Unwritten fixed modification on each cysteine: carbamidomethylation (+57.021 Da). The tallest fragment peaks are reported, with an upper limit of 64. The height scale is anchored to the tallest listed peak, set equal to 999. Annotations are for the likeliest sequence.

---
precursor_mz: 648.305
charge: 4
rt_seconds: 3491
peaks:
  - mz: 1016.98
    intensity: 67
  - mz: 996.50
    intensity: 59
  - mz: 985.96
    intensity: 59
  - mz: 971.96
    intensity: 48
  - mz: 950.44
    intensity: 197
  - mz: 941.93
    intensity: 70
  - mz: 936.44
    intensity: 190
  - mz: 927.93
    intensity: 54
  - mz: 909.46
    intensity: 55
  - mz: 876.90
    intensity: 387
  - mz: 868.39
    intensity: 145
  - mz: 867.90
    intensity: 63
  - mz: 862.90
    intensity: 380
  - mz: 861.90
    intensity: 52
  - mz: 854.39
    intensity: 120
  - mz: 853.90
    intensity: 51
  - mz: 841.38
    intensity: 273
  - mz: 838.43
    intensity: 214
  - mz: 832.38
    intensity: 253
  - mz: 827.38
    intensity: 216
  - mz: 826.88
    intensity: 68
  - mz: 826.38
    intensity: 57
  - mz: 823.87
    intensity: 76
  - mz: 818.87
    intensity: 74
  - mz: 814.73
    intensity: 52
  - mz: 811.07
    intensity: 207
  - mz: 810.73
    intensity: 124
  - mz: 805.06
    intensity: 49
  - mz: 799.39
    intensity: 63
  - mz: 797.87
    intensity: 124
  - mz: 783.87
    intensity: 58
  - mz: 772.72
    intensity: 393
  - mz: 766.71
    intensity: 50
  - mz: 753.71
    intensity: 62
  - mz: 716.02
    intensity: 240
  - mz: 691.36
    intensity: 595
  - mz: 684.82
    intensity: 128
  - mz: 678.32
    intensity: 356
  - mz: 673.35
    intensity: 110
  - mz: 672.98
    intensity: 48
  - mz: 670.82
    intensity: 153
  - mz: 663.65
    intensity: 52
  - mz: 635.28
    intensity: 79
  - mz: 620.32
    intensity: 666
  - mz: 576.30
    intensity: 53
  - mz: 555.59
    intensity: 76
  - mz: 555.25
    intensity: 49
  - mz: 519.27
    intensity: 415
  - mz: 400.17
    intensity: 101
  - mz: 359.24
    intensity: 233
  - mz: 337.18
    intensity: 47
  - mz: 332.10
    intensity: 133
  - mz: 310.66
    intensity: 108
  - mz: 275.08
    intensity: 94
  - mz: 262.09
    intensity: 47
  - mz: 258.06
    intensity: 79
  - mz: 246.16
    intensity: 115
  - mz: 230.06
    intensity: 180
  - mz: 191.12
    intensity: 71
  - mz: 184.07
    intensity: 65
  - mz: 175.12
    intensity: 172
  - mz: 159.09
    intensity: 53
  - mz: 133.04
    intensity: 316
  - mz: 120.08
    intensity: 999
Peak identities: none
Best hit: no confident match
Precursor neutral mass: 2589.191 Da

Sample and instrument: The digest was prepared with trypsin. Peptides were fragmented with HCD and the spectra were recorded on Orbitrap Exploris 480.